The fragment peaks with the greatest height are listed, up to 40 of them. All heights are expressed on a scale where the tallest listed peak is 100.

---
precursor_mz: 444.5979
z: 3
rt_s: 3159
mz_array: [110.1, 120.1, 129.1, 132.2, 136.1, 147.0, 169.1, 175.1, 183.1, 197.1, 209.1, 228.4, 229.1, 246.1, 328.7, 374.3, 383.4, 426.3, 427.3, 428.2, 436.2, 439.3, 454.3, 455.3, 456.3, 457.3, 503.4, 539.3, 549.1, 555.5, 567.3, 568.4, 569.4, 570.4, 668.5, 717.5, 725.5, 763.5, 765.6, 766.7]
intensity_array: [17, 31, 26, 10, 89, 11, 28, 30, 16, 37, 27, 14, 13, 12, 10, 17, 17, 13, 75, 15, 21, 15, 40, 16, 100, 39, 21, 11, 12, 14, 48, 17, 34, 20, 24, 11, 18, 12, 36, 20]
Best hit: HASSAIPVIPLAR 0.99
Mods: none
Precursor error: -0.2 ppm
Intensity explained: 52%
Cleavages seen: 8 of 12
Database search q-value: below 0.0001
Precursor neutral mass: 1330.772 Da
Fragment ions: y1 +R = 175.1, y2 +A = 246.1, y4 +PL = 456.3, y5 +I = 569.4, y6 +V = 668.5, y7 +P = 765.6, y7++ = 383.4, b2 +HA = 209.1, b5 +SSA = 454.3, b6 +I = 567.3, b8 +PV = 763.5, y2-NH3 = 229.1, b5-H2O = 436.2, a5 = 426.3, Imm-H = 110.1, b5 isotope = 455.3, y4 isotope = 457.3, b6 isotope = 568.4, y7 isotope = 766.7

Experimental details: Material from Toxoplasma gondii was analysed. The sample was digested using trypsin. Mass spectrometer used: Orbitrap Eclipse. Fragment tolerance: 0.5 m/z.